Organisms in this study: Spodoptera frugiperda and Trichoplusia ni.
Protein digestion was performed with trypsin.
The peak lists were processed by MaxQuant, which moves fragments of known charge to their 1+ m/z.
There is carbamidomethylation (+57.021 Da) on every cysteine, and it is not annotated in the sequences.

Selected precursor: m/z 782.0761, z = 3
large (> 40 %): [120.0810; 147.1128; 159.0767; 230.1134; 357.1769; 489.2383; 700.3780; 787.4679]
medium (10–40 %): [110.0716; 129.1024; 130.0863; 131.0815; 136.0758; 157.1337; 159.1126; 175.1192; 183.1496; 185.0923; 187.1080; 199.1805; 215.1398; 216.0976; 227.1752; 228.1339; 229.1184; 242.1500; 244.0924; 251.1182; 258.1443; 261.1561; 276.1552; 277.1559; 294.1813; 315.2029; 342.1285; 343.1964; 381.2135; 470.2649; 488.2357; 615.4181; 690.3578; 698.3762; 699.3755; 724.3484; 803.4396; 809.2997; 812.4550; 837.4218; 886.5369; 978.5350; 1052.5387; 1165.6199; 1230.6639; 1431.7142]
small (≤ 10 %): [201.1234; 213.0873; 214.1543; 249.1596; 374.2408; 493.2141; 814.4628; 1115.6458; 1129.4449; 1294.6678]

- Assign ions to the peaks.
  147.1128 -> y(1) | 294.1813 -> y(2) | 381.2135 -> y(3) | 1052.5387 -> y(9) | 1165.6199 -> y(10) | 1294.6678 -> y(11) | 1431.7142 -> y(12) | 159.0767 -> b(2) | 230.1134 -> b(3) | 343.1964 -> b(4) | 812.4550 -> b(8) | 129.1024 -> y(1)-H2O | 130.0863 -> y(1)-NH3 | 277.1559 -> y(2)-NH3 | 131.0815 -> a(2) | 315.2029 -> a(4) | 242.1500 -> int(GAI) | 357.1769 -> int(INE) | 470.2649 -> int(IINE) | 110.0716 -> imm. H | 120.0810 -> imm. F

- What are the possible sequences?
  TGAIINELTHEINTLNTQSFK, probability 99%

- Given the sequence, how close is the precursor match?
  Since the calculated m/z is 782.0763, the error works out to -0.2 ppm.

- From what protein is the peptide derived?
  5'-nucleotidase domain-containing protein 3 isoform X1 (LOC118271655, A0A9R0EMB5, Spodoptera frugiperda), residues 390 to 410; it is shared, with other genes numbering 1.

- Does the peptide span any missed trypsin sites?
  No missed cleavages.